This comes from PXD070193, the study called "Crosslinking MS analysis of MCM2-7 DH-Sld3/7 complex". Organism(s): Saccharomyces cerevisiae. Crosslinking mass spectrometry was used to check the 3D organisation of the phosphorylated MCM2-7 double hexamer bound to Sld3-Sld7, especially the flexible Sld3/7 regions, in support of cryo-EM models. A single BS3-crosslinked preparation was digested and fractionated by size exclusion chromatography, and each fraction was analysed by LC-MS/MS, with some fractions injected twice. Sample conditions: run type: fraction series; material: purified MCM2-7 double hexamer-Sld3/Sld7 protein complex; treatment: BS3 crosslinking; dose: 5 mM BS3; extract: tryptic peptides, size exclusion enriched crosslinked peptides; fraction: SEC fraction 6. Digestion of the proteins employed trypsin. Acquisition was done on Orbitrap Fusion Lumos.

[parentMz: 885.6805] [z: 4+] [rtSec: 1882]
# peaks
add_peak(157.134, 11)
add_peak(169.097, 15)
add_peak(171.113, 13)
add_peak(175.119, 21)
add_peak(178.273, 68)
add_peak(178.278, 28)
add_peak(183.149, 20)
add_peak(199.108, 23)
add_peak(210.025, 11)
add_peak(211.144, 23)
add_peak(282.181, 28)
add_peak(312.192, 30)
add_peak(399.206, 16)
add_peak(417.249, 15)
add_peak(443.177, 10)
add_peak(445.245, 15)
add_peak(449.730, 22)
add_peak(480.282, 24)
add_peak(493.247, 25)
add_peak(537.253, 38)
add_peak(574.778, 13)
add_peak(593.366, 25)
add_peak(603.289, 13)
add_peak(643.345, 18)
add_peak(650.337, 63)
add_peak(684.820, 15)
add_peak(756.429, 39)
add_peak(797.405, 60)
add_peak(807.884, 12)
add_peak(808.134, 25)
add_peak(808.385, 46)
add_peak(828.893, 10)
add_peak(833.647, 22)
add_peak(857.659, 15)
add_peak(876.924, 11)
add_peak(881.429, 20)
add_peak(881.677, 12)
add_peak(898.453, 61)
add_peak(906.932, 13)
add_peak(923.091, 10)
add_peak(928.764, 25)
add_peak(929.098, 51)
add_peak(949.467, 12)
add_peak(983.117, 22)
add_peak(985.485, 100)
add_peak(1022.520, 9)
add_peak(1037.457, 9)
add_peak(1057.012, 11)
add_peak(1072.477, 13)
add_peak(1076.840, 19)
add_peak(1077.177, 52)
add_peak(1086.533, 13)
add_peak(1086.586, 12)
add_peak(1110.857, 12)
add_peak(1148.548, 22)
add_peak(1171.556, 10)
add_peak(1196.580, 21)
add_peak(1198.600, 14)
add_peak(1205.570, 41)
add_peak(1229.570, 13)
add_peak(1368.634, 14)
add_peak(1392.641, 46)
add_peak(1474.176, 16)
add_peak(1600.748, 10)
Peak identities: y1 +R (175.119) | y4 +D[-18.0106]HQ (537.253) | y5 +I (650.337) | y6 +F (797.405) | y6^2+ (399.206) | y7 +T (898.453) | y7^2+ (449.730) | y8 +S (985.485) | y8^2+ (493.247) | y9 +Y (1148.548) | y9^2+ (574.778) | y10 +G (1205.570) | y10^2+ (603.289) | y11 +Y (1368.634) | y11^2+ (684.820) | y15^2+ (906.932) | y20^2+ (1171.556) | y24^2+ (1392.641) | y24^3+ (928.764) | y25^2+ +Y (1474.176) | y25^3+ (983.117) | y28^3+ +PAI (1076.840) | y28^4+ (807.884) | b2 +IP (211.144) | b3 +T (312.192) | b5 +PA (480.282) | b6 +I (593.366) | b7 +Y (756.429) | b11 (1198.600) | b20^2+ (1086.533) | b22^2+ +YG (1196.580) | a2 (183.149) | precursor-17^4+ (881.429) | int(PA) (169.097) | int(PT-28) (171.113) | int(PT) (199.108) | int(PAI) (282.181) | int(PTED) (443.177) | int(PAIY) (445.245) | int(PTPAIY) (643.345) | y28^4+ isotope (808.134) | y28^4+ 2nd isotope (808.385) | precursor-17^4+ isotope (881.677) | y24^3+ isotope (929.098) | y28^3+ isotope (1077.177)
Call: IPTPAIYPTEDTEGNKLTTEYGYSTFID[-18.0106]HQR
Probability correct: 85%
Other possibilities: something else [15%]
Modifications: dehydration on D28
Monoisotopic mass: 3538.6892 Da
Intensity explained: 80%
Cleavages seen: 16 of 30